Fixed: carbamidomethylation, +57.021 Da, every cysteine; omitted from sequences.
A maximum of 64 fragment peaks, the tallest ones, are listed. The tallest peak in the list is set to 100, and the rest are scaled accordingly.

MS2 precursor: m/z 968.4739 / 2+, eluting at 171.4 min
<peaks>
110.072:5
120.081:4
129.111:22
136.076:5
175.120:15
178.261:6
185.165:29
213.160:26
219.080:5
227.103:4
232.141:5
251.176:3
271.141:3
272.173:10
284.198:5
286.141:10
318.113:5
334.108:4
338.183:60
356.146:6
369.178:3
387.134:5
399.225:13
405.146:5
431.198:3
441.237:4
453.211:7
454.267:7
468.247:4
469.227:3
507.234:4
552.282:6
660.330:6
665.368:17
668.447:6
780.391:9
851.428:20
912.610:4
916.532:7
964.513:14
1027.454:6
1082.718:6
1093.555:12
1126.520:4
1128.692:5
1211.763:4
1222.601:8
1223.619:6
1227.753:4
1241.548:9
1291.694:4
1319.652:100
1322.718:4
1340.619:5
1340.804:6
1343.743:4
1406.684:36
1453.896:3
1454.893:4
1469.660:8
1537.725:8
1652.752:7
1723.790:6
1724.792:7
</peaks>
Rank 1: LVADMSPEEIADIVDYR - high, 99%
Modifications: none; Molecular formula: C84H134N20O30S; Precursor mass error: +1.9 ppm; Species: Rhizobium etli; Order not fixed by the main ion series: L1-V2
Ion assignments: 136.076 (imm Y), 175.120 (y1), 185.165 (a2), 213.160 (b2), 219.080 (int MS), 227.103 (int PE), 284.198 (b3), 286.141 (int VAD), 318.113 (int ADM), 334.108 (int DMS), 338.183 (y2), 356.146 (int PEE), 399.225 (b4), 405.146 (int ADMS), 453.211 (y3), 469.227 (int PEEI), 552.282 (y4), 660.330 (y11^2), 665.368 (y5), 780.391 (y6), 851.428 (y7), 964.513 (y8), 1093.555 (y9), 1222.601 (y10), 1319.652 (y11), 1406.684 (y12), 1537.725 (y13), 1652.752 (y14), 1723.790 (y15), 1724.792 (y15 isotope)

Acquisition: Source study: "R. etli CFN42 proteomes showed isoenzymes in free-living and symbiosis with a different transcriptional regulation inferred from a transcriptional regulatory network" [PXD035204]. Sample source (organism): Rhizobium etli CFN 42. Sample conditions: strain: CFN42; material: free-living cells; setting: free-living culture; time: 6 h growth; medium: minimal medium with ammonium chloride and succinate. The sample was digested using trypsin. Which instrument and fragmentation? LTQ and HCD.